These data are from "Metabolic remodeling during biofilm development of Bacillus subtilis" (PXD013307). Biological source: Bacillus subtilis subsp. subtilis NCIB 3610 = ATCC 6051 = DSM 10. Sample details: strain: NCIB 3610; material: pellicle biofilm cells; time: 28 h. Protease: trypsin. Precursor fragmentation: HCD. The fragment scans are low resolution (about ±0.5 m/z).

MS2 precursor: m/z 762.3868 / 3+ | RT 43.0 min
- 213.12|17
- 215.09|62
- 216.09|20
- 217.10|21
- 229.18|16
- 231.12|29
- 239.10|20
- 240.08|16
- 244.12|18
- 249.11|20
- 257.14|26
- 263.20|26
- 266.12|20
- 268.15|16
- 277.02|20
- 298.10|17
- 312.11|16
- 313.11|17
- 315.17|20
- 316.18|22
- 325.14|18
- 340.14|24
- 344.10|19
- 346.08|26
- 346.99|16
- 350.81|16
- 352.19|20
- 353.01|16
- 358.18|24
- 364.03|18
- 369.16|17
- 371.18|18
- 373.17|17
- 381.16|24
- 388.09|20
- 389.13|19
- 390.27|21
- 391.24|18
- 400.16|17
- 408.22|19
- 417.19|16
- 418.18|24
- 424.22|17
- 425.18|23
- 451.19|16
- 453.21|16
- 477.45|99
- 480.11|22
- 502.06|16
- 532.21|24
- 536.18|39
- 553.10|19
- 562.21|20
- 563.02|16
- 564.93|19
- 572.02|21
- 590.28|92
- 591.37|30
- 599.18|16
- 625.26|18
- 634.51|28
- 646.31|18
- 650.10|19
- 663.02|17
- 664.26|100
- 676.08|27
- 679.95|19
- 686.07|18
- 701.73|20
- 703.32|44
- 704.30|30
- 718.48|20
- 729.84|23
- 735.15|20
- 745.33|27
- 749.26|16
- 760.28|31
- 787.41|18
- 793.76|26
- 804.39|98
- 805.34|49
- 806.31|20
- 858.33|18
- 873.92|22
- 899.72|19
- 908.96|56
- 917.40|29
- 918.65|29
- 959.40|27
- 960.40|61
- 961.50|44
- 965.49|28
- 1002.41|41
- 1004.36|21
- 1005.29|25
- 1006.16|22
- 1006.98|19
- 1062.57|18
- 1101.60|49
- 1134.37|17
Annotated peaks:
390.27 y3 +SKR
590.28 y5 +LS
703.32 y6 +L
804.39 y7 +T
917.40 y8 +L
215.09 b2 +TL
344.10 b3 +E
1005.29 b8
373.17 y3-NH3
787.41 y7-NH3
858.33 b7-H2O
591.37 y5 isotope
805.34 y7 isotope
Candidate: TLEDRNFEM[Oxidation]DTLTLLSSKR
Probability: 0.99
PTMs: oxidation on M9 | Formula: C96H161N27O35S | Theoretical neutral mass: 2284.1369 Da | Precursor mass error: +0.7 ppm | Share of listed intensity explained: 20% | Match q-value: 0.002 | Protein match: Aspartate-semialdehyde dehydrogenase (asd, Q04797) | Taxon: Bacillus subtilis | Precursor neutral mass: 2284.139 Da